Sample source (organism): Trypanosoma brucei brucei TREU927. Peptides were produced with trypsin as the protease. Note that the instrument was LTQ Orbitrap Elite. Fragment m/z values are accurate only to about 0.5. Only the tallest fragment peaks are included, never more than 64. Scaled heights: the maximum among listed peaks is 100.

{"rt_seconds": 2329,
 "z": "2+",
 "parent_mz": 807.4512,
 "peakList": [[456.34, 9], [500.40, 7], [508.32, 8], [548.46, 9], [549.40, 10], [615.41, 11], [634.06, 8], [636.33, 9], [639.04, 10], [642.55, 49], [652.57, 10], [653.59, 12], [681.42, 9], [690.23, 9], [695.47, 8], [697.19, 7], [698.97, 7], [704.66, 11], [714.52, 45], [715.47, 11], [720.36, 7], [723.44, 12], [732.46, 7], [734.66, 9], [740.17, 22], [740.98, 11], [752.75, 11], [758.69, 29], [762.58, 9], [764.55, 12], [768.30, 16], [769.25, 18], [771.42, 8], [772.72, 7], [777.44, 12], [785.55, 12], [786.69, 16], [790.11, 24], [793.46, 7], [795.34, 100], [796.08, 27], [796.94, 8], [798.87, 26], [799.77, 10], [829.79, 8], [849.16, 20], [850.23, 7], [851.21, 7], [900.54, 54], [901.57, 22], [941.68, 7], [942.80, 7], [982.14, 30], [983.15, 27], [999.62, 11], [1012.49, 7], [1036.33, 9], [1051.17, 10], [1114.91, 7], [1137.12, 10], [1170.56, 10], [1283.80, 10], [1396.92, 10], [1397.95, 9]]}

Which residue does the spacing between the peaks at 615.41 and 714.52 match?
Delta = 99.11; match: valine (V) (residue mass 99.07).

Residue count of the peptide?
Number of residues: 16.

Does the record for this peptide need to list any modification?
None.

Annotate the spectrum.
615.41 → y6
714.52 → y7 +V
900.54 → y9 +AD
1114.91 → y11 +TL
500.40 → b5
785.55 → b8 +TLA
999.62 → b10 +DV
1170.56 → b12 +GN
1283.80 → b13 +L
642.55 → b13²⁺
1396.92 → b14 +L
698.97 → b14²⁺
734.66 → b15²⁺ +A
715.47 → y7 M+1
901.57 → y9 M+1
1397.95 → b14 M+1

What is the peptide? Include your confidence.
RGATNTLADVGNLLAK [almost certain, 99%]

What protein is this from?
SAM-dependent MTase RsmB/NOP-type domain-containing protein (Tb11.01.8230, Q381D3), residues 851 to 866.

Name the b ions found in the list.
b5, b8, b10, b12, b13, b14 and b15.